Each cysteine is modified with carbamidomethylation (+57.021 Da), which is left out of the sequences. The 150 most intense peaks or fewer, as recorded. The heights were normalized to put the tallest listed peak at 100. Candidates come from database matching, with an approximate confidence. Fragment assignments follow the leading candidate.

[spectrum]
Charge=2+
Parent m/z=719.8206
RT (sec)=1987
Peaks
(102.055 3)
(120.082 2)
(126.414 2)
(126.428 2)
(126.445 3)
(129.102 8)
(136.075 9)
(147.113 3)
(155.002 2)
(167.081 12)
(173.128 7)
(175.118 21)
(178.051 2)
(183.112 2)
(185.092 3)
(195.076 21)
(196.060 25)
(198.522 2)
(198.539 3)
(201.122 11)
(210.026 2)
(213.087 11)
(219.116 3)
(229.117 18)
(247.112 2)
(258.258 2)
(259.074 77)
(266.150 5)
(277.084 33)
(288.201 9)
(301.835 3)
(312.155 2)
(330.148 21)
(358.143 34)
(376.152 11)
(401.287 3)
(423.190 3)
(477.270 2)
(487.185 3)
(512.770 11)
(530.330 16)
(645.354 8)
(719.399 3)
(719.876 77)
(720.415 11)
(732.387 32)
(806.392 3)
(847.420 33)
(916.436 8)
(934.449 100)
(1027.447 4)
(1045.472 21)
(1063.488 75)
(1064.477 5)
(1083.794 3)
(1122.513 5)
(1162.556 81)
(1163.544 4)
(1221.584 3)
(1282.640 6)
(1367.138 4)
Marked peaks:
102.06: a1
175.12: y1
201.12: int VE-CO
213.09: b2-CH4SO
219.12: int M(ox)V-CO
229.12: int VE
247.11: int M(ox)V
259.07: b2-H2O
277.08: b2
288.20: y2
312.16: b3-CH4SO
358.14: b3-H2O
376.15: b3
401.29: y3
487.19: b4-H2O
530.33: y4
645.35: y5
732.39: y6
847.42: y7
916.44: y8-H2O
934.45: y8
1045.47: y9-H2O
1063.49: y9
1162.56: y10
Top candidate: EM(ox)VESDSDEILR - 99%
Molecular formula: C57H95N15O26S
Theoretical neutral mass: 1437.6293 Da
Explained intensity: 68%
Backbone bonds with an ion: 10 of 11
Species: Sordaria macrospora
Measured neutral mass: 1437.627 Da
Order taken from the database: E1-M2

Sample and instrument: Species of origin: Sordaria macrospora. Conditions of this sample: strain: R19027 (wild type); genotype: wild type; genome: PRJNA391581; material: mycelium; time: 7 days; medium: BMM liquid medium; method: trypsin digestion, pH 8. Digestion protease: trypsin.